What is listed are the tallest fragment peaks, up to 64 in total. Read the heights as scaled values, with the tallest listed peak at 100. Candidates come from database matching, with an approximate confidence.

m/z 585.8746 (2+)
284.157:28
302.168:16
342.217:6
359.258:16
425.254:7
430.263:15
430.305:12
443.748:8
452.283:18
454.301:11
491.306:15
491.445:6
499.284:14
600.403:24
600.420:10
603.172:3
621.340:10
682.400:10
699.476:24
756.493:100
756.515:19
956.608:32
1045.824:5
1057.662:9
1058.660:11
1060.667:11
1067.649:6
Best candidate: LTSLGVIGALVK
Conf.: 0.99
Competing matches: none in contention
Mods: none
Theoretical neutral mass: 1169.7384 Da
Intensity explained: 61%
Backbone bonds with an ion: 8 of 11
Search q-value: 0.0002
From protein: CCR4-NOT transcription complex subunit 9 (Cnot9, Q9JKY0)
Measured neutral mass: 1169.735 Da
Identified fragments:
284.157:28 (b3-H2O)
302.168:16 (b3)
342.217:6 (unassigned)
359.258:16 (y3)
425.254:7 (unassigned)
430.263:15 (unassigned)
430.305:12 (y4)
443.748:8 (unassigned)
452.283:18 (unassigned)
454.301:11 (unassigned)
491.306:15 (unassigned)
491.445:6 (unassigned)
499.284:14 (unassigned)
600.403:24 (y6)
600.420:10 (unassigned)
603.172:3 (unassigned)
621.340:10 (unassigned)
682.400:10 (unassigned)
699.476:24 (y7)
756.493:100 (y8)
756.515:19 (unassigned)
956.608:32 (y10)
1045.824:5 (unassigned)
1057.662:9 (y11)
1058.660:11 (y11 M+1)
1060.667:11 (unassigned)
1067.649:6 (unassigned)

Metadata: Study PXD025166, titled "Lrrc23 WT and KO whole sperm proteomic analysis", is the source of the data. Species sampled: Mus musculus. Conditions of this sample: material: sperm; genotype: wild type; extract: urea lysate, trypsin digest. Proteolytic enzyme: trypsin. Run on timsTOF Pro.